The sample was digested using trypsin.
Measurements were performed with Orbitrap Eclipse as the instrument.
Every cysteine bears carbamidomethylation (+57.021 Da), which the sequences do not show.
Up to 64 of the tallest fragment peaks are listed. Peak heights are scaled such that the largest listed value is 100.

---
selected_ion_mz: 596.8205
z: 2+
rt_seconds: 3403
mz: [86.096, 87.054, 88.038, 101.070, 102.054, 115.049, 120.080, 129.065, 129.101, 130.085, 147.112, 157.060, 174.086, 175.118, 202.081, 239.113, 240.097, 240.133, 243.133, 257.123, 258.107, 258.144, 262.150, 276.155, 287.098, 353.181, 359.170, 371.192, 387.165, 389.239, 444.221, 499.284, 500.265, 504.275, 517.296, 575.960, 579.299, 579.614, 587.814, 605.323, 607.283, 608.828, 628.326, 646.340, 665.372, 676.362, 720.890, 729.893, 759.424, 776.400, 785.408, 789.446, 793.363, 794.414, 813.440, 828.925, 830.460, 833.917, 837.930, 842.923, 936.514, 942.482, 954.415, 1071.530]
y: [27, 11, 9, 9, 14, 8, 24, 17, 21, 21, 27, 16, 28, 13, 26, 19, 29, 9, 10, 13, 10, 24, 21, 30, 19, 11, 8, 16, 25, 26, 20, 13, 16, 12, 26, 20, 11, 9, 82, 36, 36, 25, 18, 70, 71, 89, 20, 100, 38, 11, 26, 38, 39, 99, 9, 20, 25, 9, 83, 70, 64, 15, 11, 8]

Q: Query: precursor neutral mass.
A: Computed: 1191.626 Da. Method: (m/z − 1.00728) × 2.

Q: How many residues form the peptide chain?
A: It has 10 residues.

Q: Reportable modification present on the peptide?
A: No, nothing to report.

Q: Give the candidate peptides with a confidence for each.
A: QQFIATLESR (prob. 99%)

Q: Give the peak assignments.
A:
86.10 imm. L/I
101.07 a_1
102.05 imm. E
120.08 imm. F
175.12 y_1
239.11 b_2-H2O
240.10 b_2-NH3
257.12 b_2
262.15 y_2
387.17 b_3-NH3
504.28 y_4
587.81 parent-H2O²⁺
605.32 y_5
676.36 y_6
789.45 y_7
936.51 y_8
Apparently also in the isolation window: NSEELRETAIEQLEK/3 at m/z 596.97, with y_1 147.11, b_2 202.08, y_2 276.16, y_3 389.24, y_4 517.30, y_5 646.34, y_6 759.42, y_7 830.46